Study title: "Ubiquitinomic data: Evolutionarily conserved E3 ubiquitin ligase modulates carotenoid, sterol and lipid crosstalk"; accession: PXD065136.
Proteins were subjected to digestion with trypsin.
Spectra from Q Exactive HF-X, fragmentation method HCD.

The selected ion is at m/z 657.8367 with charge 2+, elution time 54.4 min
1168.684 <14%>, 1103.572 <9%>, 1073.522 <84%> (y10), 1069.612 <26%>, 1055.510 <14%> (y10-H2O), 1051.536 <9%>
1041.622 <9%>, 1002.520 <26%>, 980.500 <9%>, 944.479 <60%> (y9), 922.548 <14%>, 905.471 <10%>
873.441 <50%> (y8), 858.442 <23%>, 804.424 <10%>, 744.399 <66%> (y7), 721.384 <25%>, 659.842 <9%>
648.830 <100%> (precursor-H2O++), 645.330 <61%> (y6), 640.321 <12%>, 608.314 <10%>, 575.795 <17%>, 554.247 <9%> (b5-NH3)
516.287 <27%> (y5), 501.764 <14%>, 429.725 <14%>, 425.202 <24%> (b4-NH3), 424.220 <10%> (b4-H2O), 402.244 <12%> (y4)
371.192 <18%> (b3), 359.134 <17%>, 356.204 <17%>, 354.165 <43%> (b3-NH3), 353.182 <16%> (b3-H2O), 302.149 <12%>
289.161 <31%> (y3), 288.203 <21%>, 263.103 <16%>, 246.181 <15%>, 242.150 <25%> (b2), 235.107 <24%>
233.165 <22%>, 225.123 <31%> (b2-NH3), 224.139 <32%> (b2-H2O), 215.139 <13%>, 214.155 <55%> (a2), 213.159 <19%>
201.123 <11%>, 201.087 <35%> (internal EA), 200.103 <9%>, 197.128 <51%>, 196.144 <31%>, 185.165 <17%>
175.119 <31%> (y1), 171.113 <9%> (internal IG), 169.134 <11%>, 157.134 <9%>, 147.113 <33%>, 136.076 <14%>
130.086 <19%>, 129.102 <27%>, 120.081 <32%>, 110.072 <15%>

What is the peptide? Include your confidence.
1. QLEAEVENIGGR	99%
Probable second peptide in the scan: LVTPTSTNVDLR (2+, m/z 658.37): b2 213.159, y2 288.203, y7 804.424, y8 905.471, y9 1002.520, y10 1103.572